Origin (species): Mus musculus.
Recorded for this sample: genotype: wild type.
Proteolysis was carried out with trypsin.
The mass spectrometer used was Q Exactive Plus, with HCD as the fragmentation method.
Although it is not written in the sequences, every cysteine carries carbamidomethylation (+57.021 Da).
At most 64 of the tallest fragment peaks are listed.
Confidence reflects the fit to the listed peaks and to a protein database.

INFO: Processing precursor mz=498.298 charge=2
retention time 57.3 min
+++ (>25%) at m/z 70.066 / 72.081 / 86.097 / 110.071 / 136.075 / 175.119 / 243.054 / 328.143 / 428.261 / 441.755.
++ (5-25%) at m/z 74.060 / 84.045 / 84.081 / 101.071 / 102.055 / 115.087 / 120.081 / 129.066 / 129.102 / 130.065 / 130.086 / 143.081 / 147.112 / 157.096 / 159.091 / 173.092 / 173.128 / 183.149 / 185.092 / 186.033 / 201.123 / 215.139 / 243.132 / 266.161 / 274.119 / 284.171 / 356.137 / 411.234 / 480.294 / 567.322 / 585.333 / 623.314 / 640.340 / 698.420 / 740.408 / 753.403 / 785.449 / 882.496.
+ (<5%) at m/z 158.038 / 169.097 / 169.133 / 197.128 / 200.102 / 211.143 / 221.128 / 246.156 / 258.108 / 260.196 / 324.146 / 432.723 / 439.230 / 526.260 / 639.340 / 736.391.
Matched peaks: 147.112 [y1] | 260.196 [y2] | 585.333 [y5] | 698.420 [y6] | 785.449 [y7] | 882.496 [y8] | 441.755 [y8 2+] | 211.143 [b2] | 736.391 [b7] | 129.102 [y1-H2O] | 130.086 [y1-NH3] | 480.294 [y4-H2O] | 567.322 [y5-H2O] | 183.149 [a2] | 439.230 [internal-ISTH] | 623.314 [internal-PSISTH] | 70.066 [imm P] | 74.060 [imm T] | 84.081 [imm K-NH3] | 86.097 [imm L/I] | 110.071 [imm H]
Match: IPSISTHIK
Match confidence: 0.99
Mods: none
Elemental formula: C45H78N12O13
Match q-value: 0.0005
Source protein: Neurofilament heavy polypeptide (Nefh, P19246)
Taxon: Mus musculus